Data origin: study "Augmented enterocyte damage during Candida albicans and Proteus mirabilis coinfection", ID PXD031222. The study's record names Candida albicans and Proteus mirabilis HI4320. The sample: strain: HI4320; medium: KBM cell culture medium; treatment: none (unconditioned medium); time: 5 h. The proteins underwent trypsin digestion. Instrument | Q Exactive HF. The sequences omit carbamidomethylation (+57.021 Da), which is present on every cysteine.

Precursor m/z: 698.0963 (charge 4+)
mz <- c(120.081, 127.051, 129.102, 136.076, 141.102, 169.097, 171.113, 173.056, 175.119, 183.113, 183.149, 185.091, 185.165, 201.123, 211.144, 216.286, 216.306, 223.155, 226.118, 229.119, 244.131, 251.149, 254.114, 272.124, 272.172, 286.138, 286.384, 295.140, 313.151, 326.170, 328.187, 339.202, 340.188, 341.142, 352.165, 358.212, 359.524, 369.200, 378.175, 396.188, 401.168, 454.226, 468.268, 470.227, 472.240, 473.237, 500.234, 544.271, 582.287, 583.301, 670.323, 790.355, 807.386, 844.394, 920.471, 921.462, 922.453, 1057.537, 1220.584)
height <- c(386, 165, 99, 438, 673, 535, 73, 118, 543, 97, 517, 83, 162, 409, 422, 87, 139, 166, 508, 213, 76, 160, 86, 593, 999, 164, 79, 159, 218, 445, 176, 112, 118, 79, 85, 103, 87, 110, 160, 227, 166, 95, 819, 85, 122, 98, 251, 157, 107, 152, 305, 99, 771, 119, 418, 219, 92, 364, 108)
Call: GDVIDLPAGSTPLDFAYHIHSDVGHR (strong)
Chemical formula: C124H185N35O39 | Theoretical neutral mass: 2788.3569 Da | Intensity explained: 51% | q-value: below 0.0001 | Neutral mass: 2788.356 Da | Residues whose order the peaks leave open: G1-D2, I4-D5, L6-A16, G24-H25
Ions assigned:
m/z 120.08: Imm-F
m/z 136.08: Imm-Y
m/z 173.06: b2
m/z 175.12: y1
m/z 226.12: int(PAG)
m/z 244.13: a3
m/z 254.11: b3-H2O
m/z 272.12: b3
m/z 286.14: int(STP)
m/z 313.15: int(PAGS)
m/z 326.17: int(DLP)
m/z 328.19: int(DVI)
m/z 339.20: int(LPAG)
m/z 369.20: y3
m/z 468.27: y4
m/z 472.24: a5
m/z 473.24: int(PLDF)
m/z 500.23: b5
m/z 583.30: y5
m/z 670.32: y6
m/z 790.36: y7-NH3
m/z 807.39: y7
m/z 920.47: y8
m/z 1057.54: y9
m/z 1220.58: y10